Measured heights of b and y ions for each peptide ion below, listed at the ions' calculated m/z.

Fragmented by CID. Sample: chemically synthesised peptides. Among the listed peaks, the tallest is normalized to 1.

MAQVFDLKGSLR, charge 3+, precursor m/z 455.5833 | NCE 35
175.119: 0.15 = y1
203.085: 0.17 = b2
280.679: 0.03 = y5(2+)
331.143: 0.09 = b3
337.221: 0.57 = y6(2+)
394.735: 0.07 = y7(2+)
430.212: 0.06 = b4
432.257: 0.11 = y4
468.269: 0.26 = y8(2+)
517.803: 0.67 = y9(2+)
560.352: 0.02 = y5
577.280: 0.02 = b5
581.833: 1.00 = y10(2+)
617.351: 0.84 = y11(2+)
673.436: 0.01 = y6
692.307: 0.12 = b6

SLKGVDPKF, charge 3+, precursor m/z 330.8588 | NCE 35
166.086: 0.06 = y1
196.121: 0.18 = y3(2+)
201.123: 0.22 = b2
243.158: 0.05 = b5(2+)
253.634: 0.28 = y4(2+)
294.181: 0.03 = y2
300.671: 1.00 = b6(2+)
303.168: 0.02 = y5(2+)
349.198: 0.02 = b7(2+)
386.240: 0.02 = b4
391.234: 0.90 = y3
395.727: 0.94 = y7(2+)
413.245: 0.04 = b8(2+)
452.269: 0.16 = y8(2+)
485.308: 0.13 = b5
506.261: 0.16 = y4
600.335: 0.07 = b6

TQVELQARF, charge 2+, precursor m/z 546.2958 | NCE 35
166.086: 0.06 = y1
230.114: 0.47 = b2
322.187: 0.08 = y2
329.182: 0.20 = b3
393.224: 0.17 = y3
431.743: 0.03 = y7(2+)
458.225: 0.13 = b4
463.756: 1.00 = b8(2+)
495.772: 0.04 = y8(2+)
521.283: 0.24 = y4
571.309: 0.07 = b5
634.367: 0.20 = y5
699.367: 0.07 = b6
763.410: 0.39 = y6
770.404: 0.04 = b7
862.478: 0.84 = y7
926.505: 0.06 = b8